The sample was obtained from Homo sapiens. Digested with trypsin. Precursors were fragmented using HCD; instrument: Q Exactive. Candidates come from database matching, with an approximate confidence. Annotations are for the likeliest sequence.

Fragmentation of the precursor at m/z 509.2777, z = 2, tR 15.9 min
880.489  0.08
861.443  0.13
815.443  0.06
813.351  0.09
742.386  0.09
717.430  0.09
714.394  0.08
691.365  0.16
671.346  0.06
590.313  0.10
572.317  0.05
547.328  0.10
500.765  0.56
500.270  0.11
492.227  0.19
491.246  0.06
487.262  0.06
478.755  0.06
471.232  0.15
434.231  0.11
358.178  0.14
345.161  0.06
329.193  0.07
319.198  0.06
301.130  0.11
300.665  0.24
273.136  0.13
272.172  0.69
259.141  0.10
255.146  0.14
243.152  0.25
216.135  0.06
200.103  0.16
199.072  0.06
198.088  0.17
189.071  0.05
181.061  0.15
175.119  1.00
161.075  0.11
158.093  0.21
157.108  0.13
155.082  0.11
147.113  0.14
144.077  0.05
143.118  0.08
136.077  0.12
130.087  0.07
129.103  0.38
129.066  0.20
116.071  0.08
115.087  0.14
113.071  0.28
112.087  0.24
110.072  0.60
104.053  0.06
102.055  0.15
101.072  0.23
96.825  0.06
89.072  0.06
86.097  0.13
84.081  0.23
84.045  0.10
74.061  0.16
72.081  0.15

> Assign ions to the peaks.
y1 (175.119) | precursor-NH3^2 (500.765) | imm R-NH3 (112.087) | imm Q (101.072) | y1-NH3 (158.093) | imm T (74.061) | b4 (471.232) | imm E (102.055) | imm L/I (86.097) | y8 (861.443) | y1-H2O (157.108) | precursor-H2O^2 (500.270) | imm E-H2O (84.045) | y2-NH3 (259.141) | b7 (742.386) | a7 (714.394) | y3-H2O (329.193) | b6 (671.346)

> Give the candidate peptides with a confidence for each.
RGQELSATR (0.99)